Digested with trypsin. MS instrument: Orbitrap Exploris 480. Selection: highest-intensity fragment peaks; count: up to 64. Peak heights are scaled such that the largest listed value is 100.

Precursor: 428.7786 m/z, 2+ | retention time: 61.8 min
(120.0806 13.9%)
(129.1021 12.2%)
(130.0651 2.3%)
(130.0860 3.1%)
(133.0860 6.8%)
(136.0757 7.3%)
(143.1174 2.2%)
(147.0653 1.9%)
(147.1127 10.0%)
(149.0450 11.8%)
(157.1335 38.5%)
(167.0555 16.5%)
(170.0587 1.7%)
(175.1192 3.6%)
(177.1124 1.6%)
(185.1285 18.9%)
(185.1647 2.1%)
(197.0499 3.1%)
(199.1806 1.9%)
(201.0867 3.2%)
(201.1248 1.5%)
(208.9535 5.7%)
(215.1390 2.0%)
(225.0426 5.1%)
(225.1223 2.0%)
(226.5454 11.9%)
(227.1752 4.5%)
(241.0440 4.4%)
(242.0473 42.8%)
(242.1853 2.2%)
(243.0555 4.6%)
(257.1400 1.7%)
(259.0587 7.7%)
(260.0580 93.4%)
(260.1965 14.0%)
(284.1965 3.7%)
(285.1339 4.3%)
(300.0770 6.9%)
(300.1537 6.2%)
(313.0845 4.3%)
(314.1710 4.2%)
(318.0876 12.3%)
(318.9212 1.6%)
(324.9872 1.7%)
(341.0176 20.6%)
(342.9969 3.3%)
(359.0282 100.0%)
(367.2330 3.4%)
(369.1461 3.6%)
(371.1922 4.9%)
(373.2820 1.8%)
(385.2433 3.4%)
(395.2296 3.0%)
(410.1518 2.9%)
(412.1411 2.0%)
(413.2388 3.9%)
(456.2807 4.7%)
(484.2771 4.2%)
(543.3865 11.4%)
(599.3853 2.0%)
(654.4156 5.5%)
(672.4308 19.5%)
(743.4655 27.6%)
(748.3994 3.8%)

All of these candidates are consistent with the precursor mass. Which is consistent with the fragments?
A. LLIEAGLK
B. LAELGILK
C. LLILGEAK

Chosen: B (LAELGILK). A count of matched b and y ions gives 4 for A, 9 for B and 3 for C.

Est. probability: 0.98
Peak annotations: 129.1021 y1-H2O | 130.0860 y1-NH3 | 147.1127 y1 | 157.1335 a2 | 185.1285 b2 | 242.1853 y2-H2O | 260.1965 y2 | 284.1965 internal LGI | 300.1537 internal ELG | 314.1710 b3 | 371.1922 internal AELG | 373.2820 y3 | 413.2388 internal ELGI | 456.2807 a5 | 484.2771 b5 | 543.3865 y5 | 654.4156 y6-H2O | 672.4308 y6 | 743.4655 y7